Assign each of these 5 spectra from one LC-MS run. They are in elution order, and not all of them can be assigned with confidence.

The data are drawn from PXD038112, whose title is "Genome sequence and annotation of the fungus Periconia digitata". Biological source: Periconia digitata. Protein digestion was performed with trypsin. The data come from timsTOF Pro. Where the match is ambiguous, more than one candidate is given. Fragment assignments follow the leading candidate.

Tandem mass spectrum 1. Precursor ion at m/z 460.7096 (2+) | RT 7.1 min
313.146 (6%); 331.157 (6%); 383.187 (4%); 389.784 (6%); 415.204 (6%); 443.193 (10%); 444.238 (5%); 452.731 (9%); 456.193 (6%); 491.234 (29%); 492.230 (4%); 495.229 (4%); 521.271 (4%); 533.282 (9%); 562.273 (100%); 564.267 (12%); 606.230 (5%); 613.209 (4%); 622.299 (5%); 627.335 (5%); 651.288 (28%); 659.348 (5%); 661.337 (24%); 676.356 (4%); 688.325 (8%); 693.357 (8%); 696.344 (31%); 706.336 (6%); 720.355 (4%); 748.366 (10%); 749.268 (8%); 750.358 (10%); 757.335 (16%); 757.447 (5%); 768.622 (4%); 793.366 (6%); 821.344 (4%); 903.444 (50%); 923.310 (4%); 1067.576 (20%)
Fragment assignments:
ion	m/z
y4	491.234
y5 +A	562.273
y6 +V	661.337
y7 +S	748.366
Suggested sequence: GDSVAVC(+57.02)GR
Certainty: leaning, 75%
Lower-ranked matches: other, doubtful, 25%

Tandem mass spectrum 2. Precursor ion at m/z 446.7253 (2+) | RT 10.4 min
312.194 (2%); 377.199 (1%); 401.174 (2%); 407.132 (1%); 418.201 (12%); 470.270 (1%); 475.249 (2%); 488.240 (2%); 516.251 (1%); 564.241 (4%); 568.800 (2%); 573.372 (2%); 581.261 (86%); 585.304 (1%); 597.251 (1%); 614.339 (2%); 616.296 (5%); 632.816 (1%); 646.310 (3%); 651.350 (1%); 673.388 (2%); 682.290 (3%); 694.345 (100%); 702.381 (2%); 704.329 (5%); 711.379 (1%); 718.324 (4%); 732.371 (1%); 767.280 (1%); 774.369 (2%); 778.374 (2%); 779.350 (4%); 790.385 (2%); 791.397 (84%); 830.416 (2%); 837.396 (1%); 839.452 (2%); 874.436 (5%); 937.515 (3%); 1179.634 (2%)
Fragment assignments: no assignments
Suggested sequence: no peptide assigned

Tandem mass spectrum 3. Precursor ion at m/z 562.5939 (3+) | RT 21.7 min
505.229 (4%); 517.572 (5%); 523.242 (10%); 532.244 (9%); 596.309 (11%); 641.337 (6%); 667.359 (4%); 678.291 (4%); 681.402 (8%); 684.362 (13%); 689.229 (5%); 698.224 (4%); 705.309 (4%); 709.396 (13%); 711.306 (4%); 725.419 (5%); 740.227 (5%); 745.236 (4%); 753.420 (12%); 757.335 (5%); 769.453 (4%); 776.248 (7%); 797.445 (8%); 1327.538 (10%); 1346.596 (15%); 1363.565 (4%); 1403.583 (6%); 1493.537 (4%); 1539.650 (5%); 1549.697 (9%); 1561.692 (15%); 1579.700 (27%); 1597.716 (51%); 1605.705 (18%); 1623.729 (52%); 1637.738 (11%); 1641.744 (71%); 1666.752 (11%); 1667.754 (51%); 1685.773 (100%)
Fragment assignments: no assignments
Suggested sequence: no peptide assigned

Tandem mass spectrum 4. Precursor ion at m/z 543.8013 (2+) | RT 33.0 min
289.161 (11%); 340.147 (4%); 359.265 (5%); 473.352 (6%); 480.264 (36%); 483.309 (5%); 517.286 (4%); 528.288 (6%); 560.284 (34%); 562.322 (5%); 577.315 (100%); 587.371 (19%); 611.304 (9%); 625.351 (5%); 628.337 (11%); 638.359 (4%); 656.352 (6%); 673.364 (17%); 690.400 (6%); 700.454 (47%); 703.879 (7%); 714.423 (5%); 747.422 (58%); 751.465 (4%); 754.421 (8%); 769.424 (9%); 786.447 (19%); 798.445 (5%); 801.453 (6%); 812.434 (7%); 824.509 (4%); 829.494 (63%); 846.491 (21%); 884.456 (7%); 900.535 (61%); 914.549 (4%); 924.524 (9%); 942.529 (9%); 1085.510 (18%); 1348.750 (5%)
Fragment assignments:
ion	m/z
y3 +LVK	359.265
y5 +DI	587.371
y6 +L	700.454
y7 +E	829.494
y8 +A	900.535
Suggested sequence: DAAELDILVK
Certainty: fairly confident, 95%
Probable second peptide in the scan: LLGNFQLVGIPPAHR, charge 3, m/z 544.65; its peaks: y4 480.264, y5 577.315, b6 673.364, y6 690.400, y7 747.422, b7 786.447, y8 846.491, b9 942.529

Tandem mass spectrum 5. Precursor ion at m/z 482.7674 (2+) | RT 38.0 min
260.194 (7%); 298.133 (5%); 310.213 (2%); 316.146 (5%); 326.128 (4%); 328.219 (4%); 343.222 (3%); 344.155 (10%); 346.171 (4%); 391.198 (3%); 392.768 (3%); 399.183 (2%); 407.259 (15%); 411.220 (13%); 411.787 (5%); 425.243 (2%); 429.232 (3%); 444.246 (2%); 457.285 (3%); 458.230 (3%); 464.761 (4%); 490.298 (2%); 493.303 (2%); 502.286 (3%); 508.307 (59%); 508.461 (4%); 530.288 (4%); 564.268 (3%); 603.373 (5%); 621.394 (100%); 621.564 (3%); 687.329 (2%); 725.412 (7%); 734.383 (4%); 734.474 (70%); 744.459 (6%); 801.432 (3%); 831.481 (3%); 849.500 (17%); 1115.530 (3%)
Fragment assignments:
ion	m/z
y2 +LK	260.194
y3 +F	407.259
y4 +T	508.307
y7 +LID	849.500
y4-H2O	490.298
y7-H2O	831.481
b6-H2O	687.329
Suggested sequence: DLIDTFLK
Certainty: tentative, 45%
Lower-ranked matches: DLDITFLK, doubtful, 5%; other, tentative, 50%
Two adjacent residues could be the other way round.